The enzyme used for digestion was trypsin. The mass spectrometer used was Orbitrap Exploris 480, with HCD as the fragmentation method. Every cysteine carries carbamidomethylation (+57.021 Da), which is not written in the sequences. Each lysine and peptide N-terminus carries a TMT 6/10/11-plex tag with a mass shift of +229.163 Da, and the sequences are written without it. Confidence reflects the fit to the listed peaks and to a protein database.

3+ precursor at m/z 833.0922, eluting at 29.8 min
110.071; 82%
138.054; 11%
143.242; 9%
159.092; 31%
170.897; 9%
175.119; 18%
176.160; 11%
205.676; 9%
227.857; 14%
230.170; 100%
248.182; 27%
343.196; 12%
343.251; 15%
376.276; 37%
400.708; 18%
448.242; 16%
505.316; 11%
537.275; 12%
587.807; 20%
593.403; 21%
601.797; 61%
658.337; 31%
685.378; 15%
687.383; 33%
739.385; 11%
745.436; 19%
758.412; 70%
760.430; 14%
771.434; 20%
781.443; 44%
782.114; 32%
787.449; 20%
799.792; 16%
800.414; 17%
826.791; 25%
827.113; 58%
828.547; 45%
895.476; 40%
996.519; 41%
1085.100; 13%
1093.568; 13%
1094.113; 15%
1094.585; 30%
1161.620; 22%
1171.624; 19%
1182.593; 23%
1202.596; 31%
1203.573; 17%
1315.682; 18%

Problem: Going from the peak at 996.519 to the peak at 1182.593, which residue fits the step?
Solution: Difference 186.074, in line with tryptophan (W) (residue mass 186.079).

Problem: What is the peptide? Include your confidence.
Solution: SRPDDSVSELWTHAQVVGER, 99%

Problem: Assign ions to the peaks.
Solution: 175.119 = y1+ +R, 687.383 = y6+, 758.412 = y7+ +A, 895.476 = y8+ +H, 448.242 = y8++, 996.519 = y9+ +T, 1182.593 = y10+ +W, 685.378 = b4+, 343.196 = b4++, 800.414 = b5+ +D, 400.708 = b5++, 537.275 = b8++ +SVS, 1202.596 = b9+ +E, 601.797 = b9++, 1315.682 = b10+ +L, 658.337 = b10++, 110.071 = immonium H, 159.092 = immonium W, 230.170 = whole tag

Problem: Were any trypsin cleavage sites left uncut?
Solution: No missed sites.

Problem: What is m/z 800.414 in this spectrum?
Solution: m/z: 800.414 | Ion: b5+ | Description: the first 5 residues (SRPDD), charge 1+

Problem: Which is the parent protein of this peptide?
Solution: Retinol-binding protein 3 (RBP3, P10745), residues 1113 to 1132.